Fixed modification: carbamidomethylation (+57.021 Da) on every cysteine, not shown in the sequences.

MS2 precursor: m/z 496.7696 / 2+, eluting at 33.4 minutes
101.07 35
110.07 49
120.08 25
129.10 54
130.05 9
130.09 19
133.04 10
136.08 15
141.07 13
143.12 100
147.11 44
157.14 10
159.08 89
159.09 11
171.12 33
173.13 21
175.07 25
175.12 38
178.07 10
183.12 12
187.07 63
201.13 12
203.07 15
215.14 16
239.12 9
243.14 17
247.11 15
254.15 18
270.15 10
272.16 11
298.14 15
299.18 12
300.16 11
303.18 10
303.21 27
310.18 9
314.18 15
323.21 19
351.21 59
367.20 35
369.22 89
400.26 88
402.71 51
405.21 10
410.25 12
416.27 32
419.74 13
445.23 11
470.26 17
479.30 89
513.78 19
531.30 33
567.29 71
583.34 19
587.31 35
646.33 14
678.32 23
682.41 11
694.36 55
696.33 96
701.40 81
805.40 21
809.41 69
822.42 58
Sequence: AVQYDLQR, firm, 99%
Molecular formula: C43H69N13O14
Calculated monoisotopic mass: 991.5087 Da
Peptide ends: one end was not made by the enzyme
Annotation:
* 175.12 = y1
* 303.18 = y2
* 416.27 = y3
* 531.30 = y4
* 694.36 = y5
* 822.42 = y6
* 171.12 = b2
* 299.18 = b3
* 805.40 = y6-NH3
* 402.71 = y6-H2O++
* 143.12 = a2
* 101.07 = imm. Q
* 136.08 = imm. Y

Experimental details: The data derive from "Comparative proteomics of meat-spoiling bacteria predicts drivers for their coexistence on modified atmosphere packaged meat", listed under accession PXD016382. The sample: material: bacterial cells; medium: meat simulation medium; time: exponential growth phase. The peptides result from digestion with trypsin. Run on Q Exactive HF-X, fragmented with HCD.